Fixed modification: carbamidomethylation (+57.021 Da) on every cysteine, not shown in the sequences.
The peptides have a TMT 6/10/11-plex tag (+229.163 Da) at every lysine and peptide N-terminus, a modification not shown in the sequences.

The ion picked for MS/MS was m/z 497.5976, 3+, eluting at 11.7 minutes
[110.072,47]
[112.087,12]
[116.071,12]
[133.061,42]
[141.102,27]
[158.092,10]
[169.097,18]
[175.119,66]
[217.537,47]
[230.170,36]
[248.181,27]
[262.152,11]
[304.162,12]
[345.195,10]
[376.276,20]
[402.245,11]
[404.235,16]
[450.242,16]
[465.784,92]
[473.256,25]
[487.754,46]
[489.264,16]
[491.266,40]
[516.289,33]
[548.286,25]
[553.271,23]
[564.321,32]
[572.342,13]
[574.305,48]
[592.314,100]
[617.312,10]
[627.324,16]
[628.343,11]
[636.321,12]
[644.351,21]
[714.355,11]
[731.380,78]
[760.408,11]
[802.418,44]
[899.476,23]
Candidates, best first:
* SSSTPASQNNLR	99%
Formula: C57[13C]4H104N19[15N]O23; Calculated mass: 1489.7688 Da; Matched intensity: 59%; Bonds covered: 9 of 11; Neutral mass: 1489.771 Da; Stretches of unproven order: S1-S2, N10-L11
Fragment matches:
m/z 112.087: imm R-NH3
m/z 141.102: int(PA-CO)
m/z 158.092: y1-NH3
m/z 169.097: int(PA)
m/z 175.119: y1
m/z 230.170: intact tag
m/z 402.245: y3
m/z 404.235: b2
m/z 450.242: y8^2
m/z 473.256: b3-H2O
m/z 491.266: b3
m/z 516.289: y4
m/z 564.321: a4
m/z 574.305: b4-H2O
m/z 592.314: b4
m/z 627.324: y5-NH3
m/z 644.351: y5
m/z 714.355: y6-NH3
m/z 731.380: y6
m/z 760.408: b6
m/z 802.418: y7
m/z 899.476: y8

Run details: This sample is of Rattus norvegicus origin. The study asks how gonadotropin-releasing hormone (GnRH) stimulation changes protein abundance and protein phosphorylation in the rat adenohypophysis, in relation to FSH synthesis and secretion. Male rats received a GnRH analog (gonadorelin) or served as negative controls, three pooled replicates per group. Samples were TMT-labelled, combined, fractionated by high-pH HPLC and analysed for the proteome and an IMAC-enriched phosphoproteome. Proteolysis: trypsin. For these measurements the instrument was Q Exactive HF and fragmentation was done by HCD.